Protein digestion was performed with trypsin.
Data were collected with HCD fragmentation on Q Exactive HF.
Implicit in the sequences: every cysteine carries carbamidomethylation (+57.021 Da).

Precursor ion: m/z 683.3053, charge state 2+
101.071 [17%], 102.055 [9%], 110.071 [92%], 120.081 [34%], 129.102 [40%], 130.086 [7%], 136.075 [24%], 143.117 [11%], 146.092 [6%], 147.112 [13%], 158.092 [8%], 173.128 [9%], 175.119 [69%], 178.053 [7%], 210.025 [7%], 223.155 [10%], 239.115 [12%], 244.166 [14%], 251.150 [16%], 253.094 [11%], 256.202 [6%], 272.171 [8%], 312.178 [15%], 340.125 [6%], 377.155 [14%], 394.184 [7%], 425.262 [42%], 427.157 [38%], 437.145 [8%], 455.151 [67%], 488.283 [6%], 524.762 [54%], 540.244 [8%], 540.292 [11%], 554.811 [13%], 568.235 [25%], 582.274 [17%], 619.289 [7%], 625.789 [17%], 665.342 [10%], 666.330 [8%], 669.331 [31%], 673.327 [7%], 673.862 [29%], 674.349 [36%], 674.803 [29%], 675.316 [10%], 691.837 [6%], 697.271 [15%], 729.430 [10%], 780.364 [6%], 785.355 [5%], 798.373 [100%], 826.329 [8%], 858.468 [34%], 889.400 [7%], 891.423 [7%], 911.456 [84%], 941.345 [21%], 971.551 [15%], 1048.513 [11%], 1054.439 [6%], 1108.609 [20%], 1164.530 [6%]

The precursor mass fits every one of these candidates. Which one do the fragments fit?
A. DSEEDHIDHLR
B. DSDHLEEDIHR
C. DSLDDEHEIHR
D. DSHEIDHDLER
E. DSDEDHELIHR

B: DSDHLEEDIHR. Count of matched b and y ions: 7 for A, 16 for B, 7 for C, 6 for D and 9 for E.

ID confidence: 0.99
Peak labels: 102.055 imm E; 110.071 imm H; 158.092 y1-NH3; 175.119 y1; 223.155 internal HL-CO; 251.150 internal HL; 253.094 internal DH; 312.178 y2; 340.125 internal SDH; 425.262 y3; 427.157 a4; 437.145 b4-H2O; 455.151 b4; 524.762 y8++; 540.244 a5; 540.292 y4; 568.235 b5; 582.274 y9++; 625.789 y10++; 669.331 y5; 697.271 b6; 780.364 y6-H2O; 798.373 y6; 911.456 y7; 941.345 b8; 1048.513 y8; 1054.439 b9